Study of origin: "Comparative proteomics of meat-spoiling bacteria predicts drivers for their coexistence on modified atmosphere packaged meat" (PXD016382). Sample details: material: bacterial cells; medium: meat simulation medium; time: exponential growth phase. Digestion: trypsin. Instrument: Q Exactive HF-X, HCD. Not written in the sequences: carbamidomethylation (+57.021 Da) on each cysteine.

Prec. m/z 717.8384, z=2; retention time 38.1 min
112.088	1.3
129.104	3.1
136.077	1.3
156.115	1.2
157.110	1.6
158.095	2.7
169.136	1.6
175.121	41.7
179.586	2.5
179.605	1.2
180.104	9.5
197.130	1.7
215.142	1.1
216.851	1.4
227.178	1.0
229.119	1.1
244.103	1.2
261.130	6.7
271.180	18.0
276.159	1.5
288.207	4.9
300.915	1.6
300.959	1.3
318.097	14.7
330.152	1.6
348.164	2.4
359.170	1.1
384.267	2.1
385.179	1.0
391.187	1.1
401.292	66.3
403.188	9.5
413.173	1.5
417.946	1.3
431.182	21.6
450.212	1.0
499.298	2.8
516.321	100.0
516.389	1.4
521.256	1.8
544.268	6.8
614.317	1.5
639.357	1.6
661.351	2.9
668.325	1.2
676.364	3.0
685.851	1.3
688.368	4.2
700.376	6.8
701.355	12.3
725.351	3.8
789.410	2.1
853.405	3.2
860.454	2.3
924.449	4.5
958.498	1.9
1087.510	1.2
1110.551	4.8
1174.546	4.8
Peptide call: IM[Oxidation]SYAQGFAQM[Oxidation]R
Confidence in the match: 50%
Runners-up: LM[Oxidation]SYAQGFAQM[Oxidation]R 50%
The sequence fits with Ile and with Leu.
Precursor neutral mass: 1433.662 Da
Matched peaks, assuming the first: [(112.088, "imm R-17"), (136.077, "imm Y"), (157.110, "y1-18"), (158.095, "y1-17"), (175.121, "y1"), (197.130, "b2-64"), (261.130, "b2"), (330.152, "b3-18"), (348.164, "b3"), (450.212, "y3"), (521.256, "y4"), (544.268, "y9^2"), (661.351, "y6-64"), (668.325, "y5"), (725.351, "y6"), (789.410, "y7-64"), (853.405, "y7"), (860.454, "y8-64"), (924.449, "y8"), (1087.510, "y9"), (1110.551, "y10-64"), (1174.546, "y10")]